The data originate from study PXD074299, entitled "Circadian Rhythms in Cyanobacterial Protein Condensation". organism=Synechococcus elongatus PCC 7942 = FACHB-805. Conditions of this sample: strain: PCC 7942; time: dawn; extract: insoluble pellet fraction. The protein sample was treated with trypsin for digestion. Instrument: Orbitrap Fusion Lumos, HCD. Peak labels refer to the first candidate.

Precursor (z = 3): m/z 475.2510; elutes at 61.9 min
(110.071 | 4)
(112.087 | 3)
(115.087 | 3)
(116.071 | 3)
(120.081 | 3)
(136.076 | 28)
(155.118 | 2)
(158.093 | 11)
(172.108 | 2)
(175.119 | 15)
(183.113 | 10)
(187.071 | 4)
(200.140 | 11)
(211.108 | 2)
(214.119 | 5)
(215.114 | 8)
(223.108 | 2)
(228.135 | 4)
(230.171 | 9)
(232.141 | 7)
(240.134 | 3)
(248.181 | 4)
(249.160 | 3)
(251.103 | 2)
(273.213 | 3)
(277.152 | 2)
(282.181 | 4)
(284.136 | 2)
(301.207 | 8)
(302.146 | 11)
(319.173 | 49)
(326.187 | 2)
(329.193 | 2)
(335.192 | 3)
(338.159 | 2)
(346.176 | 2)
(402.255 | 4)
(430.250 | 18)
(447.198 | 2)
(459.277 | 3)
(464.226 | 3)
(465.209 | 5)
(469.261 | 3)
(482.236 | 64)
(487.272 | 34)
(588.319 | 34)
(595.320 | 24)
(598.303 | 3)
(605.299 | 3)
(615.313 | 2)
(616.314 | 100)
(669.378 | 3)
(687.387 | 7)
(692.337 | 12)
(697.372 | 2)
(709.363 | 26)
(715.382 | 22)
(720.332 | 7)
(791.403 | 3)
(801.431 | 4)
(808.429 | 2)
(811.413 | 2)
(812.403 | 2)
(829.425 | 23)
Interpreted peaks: 175.119 -> y1 +R; 232.141 -> y2 +G; 319.173 -> y3 +S; 482.236 -> y4 +Y; 595.320 -> y5 +L; 709.363 -> y6 +N; 808.429 -> y7 +V; 301.207 -> b1 +(+229.16)-A; 430.250 -> b2 +E; 487.272 -> b3 +G; 616.314 -> b4 +E; 715.382 -> b5 +V; 829.425 -> b6 +N; 158.093 -> y1-NH3; 215.114 -> y2-NH3; 302.146 -> y3-NH3; 464.226 -> y4-H2O; 465.209 -> y4-NH3; 692.337 -> y6-NH3; 346.176 -> y6-H2O^2; 791.403 -> y7-NH3; 598.303 -> b4-H2O; 697.372 -> b5-H2O; 811.413 -> b6-H2O; 812.403 -> b6-NH3; 273.213 -> a1; 402.255 -> a2; 459.277 -> a3; 588.319 -> a4; 687.387 -> a5; 801.431 -> a6; 187.071 -> internal-EG; 200.140 -> internal-NL-CO; 214.119 -> internal-VN; 223.108 -> internal-YS-CO; 228.135 -> internal-NL; 249.160 -> internal-LY-CO; 251.103 -> internal-YS; 277.152 -> internal-LY; 112.087 -> immonium R-NH3; 136.076 -> immonium Y; 230.171 -> tag ion
First choice: (+229.16)-AEGEVNLYSGR, secure, 99%
Mods: a TMT 6/10/11-plex tag on the N-terminus | Calculated monoisotopic mass: 1422.7306 Da | Mass error: +0.4 ppm | Intensity explained: 89% | Bond coverage: 10 of 10 | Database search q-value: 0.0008 | Specificity: one end was not made by the enzyme